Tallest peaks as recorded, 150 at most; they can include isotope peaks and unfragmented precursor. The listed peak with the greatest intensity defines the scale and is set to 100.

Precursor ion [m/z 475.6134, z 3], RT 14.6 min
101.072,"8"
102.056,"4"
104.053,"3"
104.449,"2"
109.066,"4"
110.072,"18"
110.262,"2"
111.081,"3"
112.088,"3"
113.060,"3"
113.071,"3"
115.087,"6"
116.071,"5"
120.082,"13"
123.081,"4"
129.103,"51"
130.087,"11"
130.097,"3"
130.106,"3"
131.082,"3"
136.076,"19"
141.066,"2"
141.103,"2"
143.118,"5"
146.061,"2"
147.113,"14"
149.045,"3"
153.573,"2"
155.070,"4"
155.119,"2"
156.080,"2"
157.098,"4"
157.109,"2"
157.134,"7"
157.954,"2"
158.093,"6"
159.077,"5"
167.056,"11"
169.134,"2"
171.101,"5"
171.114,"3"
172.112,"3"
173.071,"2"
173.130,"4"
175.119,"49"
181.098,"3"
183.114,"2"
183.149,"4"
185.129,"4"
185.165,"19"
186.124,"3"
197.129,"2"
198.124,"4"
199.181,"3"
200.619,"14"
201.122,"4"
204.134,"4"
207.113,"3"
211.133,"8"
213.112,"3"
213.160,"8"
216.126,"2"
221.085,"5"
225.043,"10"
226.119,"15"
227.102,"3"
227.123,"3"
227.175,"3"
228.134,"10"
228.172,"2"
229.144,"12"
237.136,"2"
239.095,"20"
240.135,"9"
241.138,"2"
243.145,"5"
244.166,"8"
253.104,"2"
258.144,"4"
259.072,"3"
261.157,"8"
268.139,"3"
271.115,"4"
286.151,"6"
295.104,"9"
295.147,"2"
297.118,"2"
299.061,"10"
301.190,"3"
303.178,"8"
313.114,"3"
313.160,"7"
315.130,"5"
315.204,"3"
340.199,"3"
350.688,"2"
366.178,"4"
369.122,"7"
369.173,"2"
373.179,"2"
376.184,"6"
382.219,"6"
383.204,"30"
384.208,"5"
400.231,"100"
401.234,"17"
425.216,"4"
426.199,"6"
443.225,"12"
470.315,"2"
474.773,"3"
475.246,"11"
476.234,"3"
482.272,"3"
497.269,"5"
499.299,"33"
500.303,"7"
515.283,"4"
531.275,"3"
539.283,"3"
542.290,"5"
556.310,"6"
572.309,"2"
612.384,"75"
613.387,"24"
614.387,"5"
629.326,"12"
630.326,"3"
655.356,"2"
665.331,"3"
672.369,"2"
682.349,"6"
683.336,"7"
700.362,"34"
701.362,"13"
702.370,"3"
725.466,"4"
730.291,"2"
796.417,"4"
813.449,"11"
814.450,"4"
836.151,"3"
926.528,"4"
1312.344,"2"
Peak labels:
- 101.07: Q immonium
- 102.06: E immonium
- 112.09: R-NH3 immonium
- 131.08: a_2
- 141.07: b_2-H2O
- 157.11: y_1-H2O
- 157.13: internal AI-CO
- 158.09: y_1-NH3
- 159.08: b_2
- 169.13: internal VP-CO
- 173.13: internal TV-CO
- 175.12: y_1
- 183.11: internal TV-H2O
- 185.13: internal AI
- 185.17: internal LV-CO
- 197.13: internal VP
- 198.12: internal PQ-CO
- 199.18: internal IL-CO
- 200.62: y_3(2+)
- 201.12: internal TV
- 213.16: internal LV
- 226.12: internal PQ
- 227.12: internal PQ 13C
- 227.18: internal IL
- 228.17: internal VK
- 240.14: b_3-H2O
- 241.14: b_3-H2O 13C
- 258.14: b_3
- 286.15: y_2-NH3
- 297.12: internal ENA-H2O
- 303.18: y_2
- 315.13: internal ENA
- 350.69: b_7(2+)
- 382.22: y_3-H2O
- 383.20: y_3-NH3
- 384.21: y_3-NH3 13C
- 400.23: y_3
- 401.23: y_3 13C
- 443.23: internal KENA
- 482.27: y_4-NH3
- 497.27: b_5-H2O
- 499.30: y_4
- 500.30: y_4 13C
- 515.28: b_5
- 612.38: y_5
- 613.39: y_5 13C
- 614.39: y_5 13C2
- 629.33: b_6
- 630.33: b_6 13C
- 672.37: a_7
- 682.35: b_7-H2O
- 683.34: b_7-NH3
- 700.36: b_7
- 701.36: b_7 13C
- 702.37: b_7 13C2
- 725.47: y_6
- 796.42: b_8-NH3
- 813.45: b_8
- 814.45: b_8 13C
- 926.53: b_9
Possible sequences: {"GTVKENAILVPQR": "99%"}
Precursor mass error: +2.6 ppm | Share of listed intensity explained: 58% | Bond coverage: 10 of 12 | Taxon: Nitrospira moscoviensis | Precursor neutral mass: 1423.818 Da | Residues whose order the peaks leave open: G1-T2, K4-E5

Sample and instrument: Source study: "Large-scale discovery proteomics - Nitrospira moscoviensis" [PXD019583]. Source organism: Nitrospira moscoviensis. Experimental condition: strain: M-1; genome: NZ_CP011801.1; material: cells; medium: NOB mineral salts medium with nitrite; setting: membrane bioreactor, steady state; extract: membrane protein fraction (DDM solubilised). The peptides result from digestion with trypsin. Run on Q Exactive.